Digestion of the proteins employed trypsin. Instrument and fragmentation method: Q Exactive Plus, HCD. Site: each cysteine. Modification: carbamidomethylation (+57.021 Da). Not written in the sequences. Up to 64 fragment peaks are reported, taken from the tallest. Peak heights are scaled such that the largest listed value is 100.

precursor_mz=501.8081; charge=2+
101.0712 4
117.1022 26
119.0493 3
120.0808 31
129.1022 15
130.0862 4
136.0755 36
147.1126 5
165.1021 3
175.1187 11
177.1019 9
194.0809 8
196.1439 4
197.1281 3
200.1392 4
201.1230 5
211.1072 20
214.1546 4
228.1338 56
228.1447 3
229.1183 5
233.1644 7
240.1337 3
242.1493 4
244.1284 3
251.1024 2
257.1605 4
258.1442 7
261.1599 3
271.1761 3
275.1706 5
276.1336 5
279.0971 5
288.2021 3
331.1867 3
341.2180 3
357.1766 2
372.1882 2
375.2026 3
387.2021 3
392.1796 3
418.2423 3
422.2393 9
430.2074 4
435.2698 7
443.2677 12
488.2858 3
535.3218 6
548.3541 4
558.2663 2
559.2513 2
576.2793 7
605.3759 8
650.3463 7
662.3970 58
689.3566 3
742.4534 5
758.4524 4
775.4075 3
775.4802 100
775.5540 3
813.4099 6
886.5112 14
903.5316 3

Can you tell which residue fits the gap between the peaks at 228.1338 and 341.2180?
Spacing 113.0842 -> leucine or isoleucine (L/I), residue mass 113.0841.

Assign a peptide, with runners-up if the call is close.
VQIGGLFIR - almost certain

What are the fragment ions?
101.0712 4 imm Q
117.1022 26 ?
119.0493 3 ?
120.0808 31 imm F
129.1022 15 ?
130.0862 4 ?
136.0755 36 ?
147.1126 5 ?
165.1021 3 ?
175.1187 11 y1
177.1019 9 ?
194.0809 8 ?
196.1439 4 ?
197.1281 3 ?
200.1392 4 a2
201.1230 5 ?
211.1072 20 b2-NH3
214.1546 4 internal QI-CO
228.1338 56 b2
228.1447 3 ?
229.1183 5 ?
233.1644 7 internal LF-CO
240.1337 3 ?
242.1493 4 internal QI
244.1284 3 ?
251.1024 2 ?
257.1605 4 ?
258.1442 7 ?
261.1599 3 internal LF
271.1761 3 y2-NH3
275.1706 5 ?
276.1336 5 ?
279.0971 5 ?
288.2021 3 y2
331.1867 3 ?
341.2180 3 b3
357.1766 2 ?
372.1882 2 ?
375.2026 3 internal GGLF
387.2021 3 ?
392.1796 3 ?
418.2423 3 y3-NH3
422.2393 9 ?
430.2074 4 ?
435.2698 7 y3
443.2677 12 ?
488.2858 3 ?
535.3218 6 ?
548.3541 4 y4
558.2663 2 ?
559.2513 2 ?
576.2793 7 ?
605.3759 8 y5
650.3463 7 ?
662.3970 58 y6
689.3566 3 ?
742.4534 5 ?
758.4524 4 y7-NH3
775.4075 3 ?
775.4802 100 y7
775.5540 3 ?
813.4099 6 ?
886.5112 14 y8-NH3
903.5316 3 y8

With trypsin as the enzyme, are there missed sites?
Missed cleavages: none.

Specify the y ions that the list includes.
y1, y2, y3, y4, y5, y6, y7 and y8.